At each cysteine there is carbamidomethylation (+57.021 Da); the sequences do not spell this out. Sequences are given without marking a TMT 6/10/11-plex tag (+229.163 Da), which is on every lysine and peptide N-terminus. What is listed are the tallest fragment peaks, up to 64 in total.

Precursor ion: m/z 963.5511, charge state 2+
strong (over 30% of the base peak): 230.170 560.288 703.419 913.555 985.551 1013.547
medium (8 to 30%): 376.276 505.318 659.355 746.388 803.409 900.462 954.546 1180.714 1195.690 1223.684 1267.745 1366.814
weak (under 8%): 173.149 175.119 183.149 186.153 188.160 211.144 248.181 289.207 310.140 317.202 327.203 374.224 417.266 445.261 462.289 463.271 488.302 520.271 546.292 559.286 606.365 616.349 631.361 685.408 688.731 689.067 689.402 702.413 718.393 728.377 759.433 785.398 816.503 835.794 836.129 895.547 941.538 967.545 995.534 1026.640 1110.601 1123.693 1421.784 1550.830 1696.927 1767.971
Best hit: SGADVSGPIPLPTEK
P(correct): 99%
Runners-up: none found
Theoretical neutral mass: 1925.0875 Da; Precursor error: +0.1 ppm; Share of listed intensity explained: 91%; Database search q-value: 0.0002; Source protein: Small ribosomal subunit protein uS10 (rpsJ, Q931G5); Precursor neutral mass: 1925.088 Da; Order not shown by the fragments: none
Fragment ions: 183.15 int(PI-CO), 211.14 int(PI), 230.17 cleaved tag, 289.21 a1, 317.20 b1, 374.22 b2, 376.28 y1, 417.27 a3, 445.26 b3, 505.32 y2, 560.29 b4, 606.37 y3, 631.36 a5, 659.36 b5, 685.41 y4-H2O, 703.42 y4, 718.39 a6, 728.38 b6-H2O, 746.39 b6, 785.40 b7-H2O, 803.41 b7, 816.50 y5, 895.55 y6-H2O, 900.46 b8, 913.56 y6, 954.55 prec-H2O²⁺, 985.55 a9, 995.53 b9-H2O, 1013.55 b9, 1026.64 y7, 1110.60 b10, 1123.69 y8, 1180.71 y9, 1195.69 a11, 1223.68 b11, 1267.75 y10, 1366.81 y11, 1421.78 b13, 1550.83 b14

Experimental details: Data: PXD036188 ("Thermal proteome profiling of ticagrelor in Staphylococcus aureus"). The sample originates from Staphylococcus aureus. Experimental condition: tmt mix: ticagrelor doses and temperatures (2D thermal proteome profiling). The peptides come from proteins digested with trypsin. Spectra were acquired on Q Exactive.